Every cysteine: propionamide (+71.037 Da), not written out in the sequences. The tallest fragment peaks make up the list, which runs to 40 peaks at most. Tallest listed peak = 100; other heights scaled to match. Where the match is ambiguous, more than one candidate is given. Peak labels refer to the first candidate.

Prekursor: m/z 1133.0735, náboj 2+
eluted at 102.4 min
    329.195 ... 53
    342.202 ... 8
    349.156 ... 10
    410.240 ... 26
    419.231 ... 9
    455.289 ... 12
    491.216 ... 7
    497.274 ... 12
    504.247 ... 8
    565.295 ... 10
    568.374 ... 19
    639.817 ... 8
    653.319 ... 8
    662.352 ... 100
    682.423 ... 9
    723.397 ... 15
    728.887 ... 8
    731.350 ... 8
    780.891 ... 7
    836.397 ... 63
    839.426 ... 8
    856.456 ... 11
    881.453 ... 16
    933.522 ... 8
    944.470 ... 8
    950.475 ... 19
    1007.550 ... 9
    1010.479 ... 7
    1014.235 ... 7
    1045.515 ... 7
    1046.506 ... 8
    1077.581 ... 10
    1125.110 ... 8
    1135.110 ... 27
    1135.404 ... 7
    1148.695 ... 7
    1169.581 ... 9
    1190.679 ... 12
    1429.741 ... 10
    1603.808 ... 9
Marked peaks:
565.30 y6
662.35 y7
836.40 y8
342.20 b3
455.29 b4
568.37 b5
682.42 b6
856.46 b7
1169.58 b11
1429.74 b13
1603.81 b14
419.23 y4-H2O
839.43 b7-NH3
410.24 int PAGAL
497.27 int PAGALS
Candidate peptides:
1) IDILINCAAGNFLCPAGALSF: 90%
Modified residues: only the fixed ones; Chemical formula: C102H161N25O29S2; Calculated mass: 2264.1333 Da; Matched intensity: 52%; Backbone bonds with an ion: 9 of 20

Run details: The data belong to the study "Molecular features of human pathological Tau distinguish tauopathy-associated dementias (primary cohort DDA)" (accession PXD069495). Sample: Homo sapiens. Recorded for this sample: material: cerebral cortex; clinical group: chronic traumatic encephalopathy; extract: sarkosyl-insoluble fraction. Enzyme: trypsin. The mass spectrometer used for acquisition was timsTOF Pro.